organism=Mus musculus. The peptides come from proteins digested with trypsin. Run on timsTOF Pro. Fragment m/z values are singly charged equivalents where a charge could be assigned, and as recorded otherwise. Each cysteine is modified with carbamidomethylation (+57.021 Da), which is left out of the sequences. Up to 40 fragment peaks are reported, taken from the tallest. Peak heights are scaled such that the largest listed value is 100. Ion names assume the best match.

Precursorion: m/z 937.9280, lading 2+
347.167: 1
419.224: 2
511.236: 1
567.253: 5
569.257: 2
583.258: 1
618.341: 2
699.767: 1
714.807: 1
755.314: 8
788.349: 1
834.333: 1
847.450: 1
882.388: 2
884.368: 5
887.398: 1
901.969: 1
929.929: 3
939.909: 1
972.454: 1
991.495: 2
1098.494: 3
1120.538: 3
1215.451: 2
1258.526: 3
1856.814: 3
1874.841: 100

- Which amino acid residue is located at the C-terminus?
  Arginine [R].

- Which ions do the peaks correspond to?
  y3 +GDR at 347.167, y5 +GY at 567.253, y7 +GM at 755.314, y8 +E at 884.368, y9 +K[+86.0368] at 1098.494, y10 +C at 1258.526, y12(2+) +GL at 714.807, y13(2+) +F at 788.349, b8 at 991.495, b9 +E at 1120.538, precursor at 1874.841

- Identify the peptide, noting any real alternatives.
  - IADFGLCK[+86.0368]EGMGYGDR (0.90)

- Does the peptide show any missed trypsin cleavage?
  No missed cleavages.

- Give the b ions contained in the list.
  b8 and b9.